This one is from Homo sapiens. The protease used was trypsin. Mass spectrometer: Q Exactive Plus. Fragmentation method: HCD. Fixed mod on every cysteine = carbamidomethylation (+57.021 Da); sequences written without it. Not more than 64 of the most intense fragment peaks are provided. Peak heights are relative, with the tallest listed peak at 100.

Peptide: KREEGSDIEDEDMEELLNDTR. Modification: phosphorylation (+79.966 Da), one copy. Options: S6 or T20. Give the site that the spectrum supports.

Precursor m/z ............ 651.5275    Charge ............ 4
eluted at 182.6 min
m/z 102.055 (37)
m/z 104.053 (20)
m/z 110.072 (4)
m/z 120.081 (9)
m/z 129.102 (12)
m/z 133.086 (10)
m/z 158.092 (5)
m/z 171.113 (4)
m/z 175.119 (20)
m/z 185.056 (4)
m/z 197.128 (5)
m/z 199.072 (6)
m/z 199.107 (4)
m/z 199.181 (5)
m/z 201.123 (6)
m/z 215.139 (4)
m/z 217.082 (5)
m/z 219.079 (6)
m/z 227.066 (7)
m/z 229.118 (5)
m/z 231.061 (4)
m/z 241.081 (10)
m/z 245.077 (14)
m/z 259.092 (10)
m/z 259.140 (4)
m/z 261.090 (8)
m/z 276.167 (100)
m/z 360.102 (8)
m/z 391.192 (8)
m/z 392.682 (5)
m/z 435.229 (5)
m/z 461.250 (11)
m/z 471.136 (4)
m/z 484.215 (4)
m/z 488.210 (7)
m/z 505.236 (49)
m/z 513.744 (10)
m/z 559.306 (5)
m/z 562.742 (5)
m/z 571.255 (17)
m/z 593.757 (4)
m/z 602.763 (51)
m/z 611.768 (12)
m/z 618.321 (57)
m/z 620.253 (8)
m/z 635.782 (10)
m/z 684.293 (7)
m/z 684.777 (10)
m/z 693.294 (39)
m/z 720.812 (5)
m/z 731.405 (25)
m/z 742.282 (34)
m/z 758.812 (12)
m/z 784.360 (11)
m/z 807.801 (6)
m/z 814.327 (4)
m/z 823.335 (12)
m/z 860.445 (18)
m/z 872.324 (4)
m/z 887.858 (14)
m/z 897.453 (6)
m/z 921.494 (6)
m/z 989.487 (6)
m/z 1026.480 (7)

KREEGS[Phospho]DIEDEDMEELLNDTR, with S6 as the site. y2 at 276.167, y4 at 505.236 and y5 at 618.321: consistent with S6, not with T20.

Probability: 99%
Explained peaks: 276.167 -> y2; 618.321 -> y5; 505.236 -> y4; 693.294 -> b12-H3PO4^2; 102.055 -> immonium E; 742.282 -> b12^2; 731.405 -> y6; 104.053 -> immonium M; 175.119 -> y1; 860.445 -> y7; 571.255 -> b10-H3PO4^2; 887.858 -> b15-H3PO4^2; 245.077 -> internal ED; 758.812 -> b13-H3PO4^2; 823.335 -> b14-H3PO4^2; 784.360 -> b7-H3PO4; 241.081 -> internal EE-H2O; 635.782 -> b11-H3PO4^2; 513.744 -> b9-H3PO4^2; 684.777 -> b11^2; 259.092 -> internal EE; 391.192 -> y3; 360.102 -> internal DED; 620.253 -> b10^2; 261.090 -> internal ME; 488.210 -> y4-NH3; 227.066 -> internal ED-H2O; 1026.480 -> b9-H3PO4; 199.072 -> internal DT-H2O; 989.487 -> y8; 807.801 -> b13^2; 201.123 -> internal DI-CO; 158.092 -> y1-NH3; 392.682 -> b7-H3PO4^2; 217.082 -> internal DT; 229.118 -> internal DI; 872.324 -> b14^2; 259.140 -> y2-NH3